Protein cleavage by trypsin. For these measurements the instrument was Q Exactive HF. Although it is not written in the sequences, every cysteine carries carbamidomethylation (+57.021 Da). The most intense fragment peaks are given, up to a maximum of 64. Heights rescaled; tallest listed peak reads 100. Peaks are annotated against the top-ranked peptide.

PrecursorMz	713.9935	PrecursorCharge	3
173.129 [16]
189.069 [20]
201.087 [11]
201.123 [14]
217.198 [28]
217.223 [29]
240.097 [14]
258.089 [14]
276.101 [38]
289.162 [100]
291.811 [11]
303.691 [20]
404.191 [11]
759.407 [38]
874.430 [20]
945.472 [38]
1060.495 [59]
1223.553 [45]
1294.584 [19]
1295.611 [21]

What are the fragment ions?
289.16 -> y2; 404.19 -> y3; 759.41 -> y6; 874.43 -> y7; 945.47 -> y8; 1060.50 -> y9; 1223.55 -> y10; 1294.58 -> y11; 189.07 -> b2; 276.10 -> b3; 258.09 -> b3-H2O; 173.13 -> SL-CO internal; 201.09 -> EA internal; 201.12 -> SL internal

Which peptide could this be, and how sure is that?
MGSLEAEQAYDADNLKDNR, firm

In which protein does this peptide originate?
ATP-dependent helicase/nuclease subunit A (addA, Q8DT76), residues 959 to 977.

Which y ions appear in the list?
y2, y3, y6, y7, y8, y9, y10 and y11.

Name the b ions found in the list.
b2 and b3.

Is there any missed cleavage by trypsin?
1, after K16.